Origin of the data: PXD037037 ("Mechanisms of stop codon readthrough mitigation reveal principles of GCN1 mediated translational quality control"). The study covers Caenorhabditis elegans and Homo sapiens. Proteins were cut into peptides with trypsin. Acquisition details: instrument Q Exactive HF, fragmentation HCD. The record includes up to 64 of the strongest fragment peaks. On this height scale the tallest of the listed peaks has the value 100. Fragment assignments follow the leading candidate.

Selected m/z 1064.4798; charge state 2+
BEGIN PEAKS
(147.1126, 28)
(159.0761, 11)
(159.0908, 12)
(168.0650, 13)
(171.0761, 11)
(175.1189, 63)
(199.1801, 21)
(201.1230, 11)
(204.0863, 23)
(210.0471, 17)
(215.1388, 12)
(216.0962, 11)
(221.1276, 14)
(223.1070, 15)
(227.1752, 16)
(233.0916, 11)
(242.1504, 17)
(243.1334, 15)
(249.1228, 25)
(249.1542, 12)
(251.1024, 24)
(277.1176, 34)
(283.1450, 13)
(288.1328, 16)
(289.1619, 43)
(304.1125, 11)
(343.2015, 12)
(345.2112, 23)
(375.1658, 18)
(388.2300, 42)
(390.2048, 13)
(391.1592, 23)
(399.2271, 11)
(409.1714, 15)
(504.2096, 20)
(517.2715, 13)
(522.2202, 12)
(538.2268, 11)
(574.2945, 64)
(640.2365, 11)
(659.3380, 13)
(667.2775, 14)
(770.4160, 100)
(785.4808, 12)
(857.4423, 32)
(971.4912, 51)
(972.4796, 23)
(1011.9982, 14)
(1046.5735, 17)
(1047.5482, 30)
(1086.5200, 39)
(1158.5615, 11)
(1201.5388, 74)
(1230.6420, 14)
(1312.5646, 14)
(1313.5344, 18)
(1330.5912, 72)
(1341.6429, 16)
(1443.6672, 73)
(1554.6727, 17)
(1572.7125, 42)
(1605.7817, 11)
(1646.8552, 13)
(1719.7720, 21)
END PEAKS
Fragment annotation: 159.0761 -> internal GT, 175.1189 -> y1, 215.1388 -> internal EL-CO, 221.1276 -> internal TF-CO, 223.1070 -> a2, 233.0916 -> b2-H2O, 243.1334 -> internal EL, 249.1228 -> internal TF, 251.1024 -> b2, 277.1176 -> internal FE, 289.1619 -> y2, 388.2300 -> y3, 390.2048 -> internal FEL, 391.1592 -> b4-H2O, 409.1714 -> b4, 517.2715 -> y4, 538.2268 -> b5-H2O, 574.2945 -> y5, 667.2775 -> b6-H2O, 770.4160 -> y7, 857.4423 -> y8, 971.4912 -> y9, 1086.5200 -> y10, 1201.5388 -> y11, 1312.5646 -> y12-H2O, 1330.5912 -> y12, 1443.6672 -> y13, 1554.6727 -> b14, 1572.7125 -> y14, 1719.7720 -> y15
Match: YSGTFELEDDNSPVGEVNR (prob. 0.99)
Mods: none
Precursor mass error: +2.7 ppm
Matched intensity: 65%
Bonds covered: 15 of 18
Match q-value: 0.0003
Taxon: Caenorhabditis elegans
Measured neutral mass: 2126.945 Da
Order taken from the database: Y1-S2, G3-T4, P13-V14